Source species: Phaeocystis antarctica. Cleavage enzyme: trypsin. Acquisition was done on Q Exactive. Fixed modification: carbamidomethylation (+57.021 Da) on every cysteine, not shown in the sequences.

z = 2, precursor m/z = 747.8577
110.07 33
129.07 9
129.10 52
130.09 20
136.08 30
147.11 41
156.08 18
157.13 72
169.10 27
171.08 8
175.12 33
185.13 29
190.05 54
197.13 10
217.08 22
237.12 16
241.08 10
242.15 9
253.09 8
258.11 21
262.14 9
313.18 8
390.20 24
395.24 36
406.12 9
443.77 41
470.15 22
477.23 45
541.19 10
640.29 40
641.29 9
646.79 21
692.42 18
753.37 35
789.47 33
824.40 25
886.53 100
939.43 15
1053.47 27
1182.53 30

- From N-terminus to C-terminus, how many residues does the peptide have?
  Number of residues: 14.

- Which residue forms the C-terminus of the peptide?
  Lysine (K).

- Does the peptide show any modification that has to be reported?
  No, there is none to report.

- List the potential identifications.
  ALQENDALYSGADK
Confidence: 99%

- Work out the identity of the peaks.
  157.13 is a2+ | 129.10 is y1-H2O+ | 477.23 is y5+ | 147.11 is y1+ | 640.29 is y6+ | 753.37 is y7+ | 1182.53 is y11+ | 136.08 is imm(Y) | 185.13 is b2+ | 390.20 is y4+ | 646.79 is y12-H2O++ | 258.11 is internal QE | 130.09 is y1-NH3+ | 129.07 is internal GA | 262.14 is y2+ | 242.15 is internal LQ | 313.18 is b3+

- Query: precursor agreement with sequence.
  Using the theoretical m/z of 747.8572, one obtains an error of +0.7 ppm.

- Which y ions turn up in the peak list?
  y1, y2, y4, y5, y6, y7 and y11.

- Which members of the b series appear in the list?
  b2 and b3.

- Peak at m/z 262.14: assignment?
  m/z: 262.14 | Ion: y2+ | Description: the last 2 residues (DK), charge 1+